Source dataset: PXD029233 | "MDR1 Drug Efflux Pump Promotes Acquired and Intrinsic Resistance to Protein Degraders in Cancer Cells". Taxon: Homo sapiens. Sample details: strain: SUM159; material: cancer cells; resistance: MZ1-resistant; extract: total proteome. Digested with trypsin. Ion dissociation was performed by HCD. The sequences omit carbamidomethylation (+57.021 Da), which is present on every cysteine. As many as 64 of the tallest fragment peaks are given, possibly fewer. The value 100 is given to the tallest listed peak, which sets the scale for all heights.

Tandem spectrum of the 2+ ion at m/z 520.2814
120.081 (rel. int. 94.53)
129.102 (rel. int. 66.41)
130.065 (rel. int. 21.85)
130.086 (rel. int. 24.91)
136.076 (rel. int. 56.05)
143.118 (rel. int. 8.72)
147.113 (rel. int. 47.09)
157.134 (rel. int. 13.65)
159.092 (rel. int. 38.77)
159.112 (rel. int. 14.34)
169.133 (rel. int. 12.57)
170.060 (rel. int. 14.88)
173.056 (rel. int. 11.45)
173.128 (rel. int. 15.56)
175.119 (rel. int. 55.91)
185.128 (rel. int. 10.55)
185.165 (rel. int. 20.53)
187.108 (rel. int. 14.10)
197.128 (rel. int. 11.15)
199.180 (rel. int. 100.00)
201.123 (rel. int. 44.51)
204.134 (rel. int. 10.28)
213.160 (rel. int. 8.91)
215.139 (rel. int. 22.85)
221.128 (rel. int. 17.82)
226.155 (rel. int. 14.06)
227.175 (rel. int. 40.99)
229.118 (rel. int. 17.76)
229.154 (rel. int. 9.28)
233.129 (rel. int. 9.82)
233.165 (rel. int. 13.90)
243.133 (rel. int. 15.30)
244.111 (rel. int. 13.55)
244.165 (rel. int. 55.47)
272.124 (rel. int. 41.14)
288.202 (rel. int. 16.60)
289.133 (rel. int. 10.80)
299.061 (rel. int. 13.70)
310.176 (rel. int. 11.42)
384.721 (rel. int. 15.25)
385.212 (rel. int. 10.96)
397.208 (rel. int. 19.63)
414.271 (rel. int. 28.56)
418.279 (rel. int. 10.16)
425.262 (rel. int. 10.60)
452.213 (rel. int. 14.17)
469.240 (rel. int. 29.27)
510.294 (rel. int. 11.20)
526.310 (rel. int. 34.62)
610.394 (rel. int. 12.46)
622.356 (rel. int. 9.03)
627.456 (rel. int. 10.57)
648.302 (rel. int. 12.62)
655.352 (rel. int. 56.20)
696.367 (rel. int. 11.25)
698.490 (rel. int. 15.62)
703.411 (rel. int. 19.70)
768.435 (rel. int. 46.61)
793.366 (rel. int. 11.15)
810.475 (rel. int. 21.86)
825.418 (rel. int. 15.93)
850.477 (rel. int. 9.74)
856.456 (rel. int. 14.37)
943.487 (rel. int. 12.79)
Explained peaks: y1+ +R 175.119; y2+ +L 288.202; y3+ +H 425.262; y4+ +T 526.310; y5+ +E 655.352; y6+ +L 768.435; y6++ 384.721; b2+ +(carb)-DI 272.124
Sequence: (carb)-DILETHLR (possible)
Observed mass: 1038.548 Da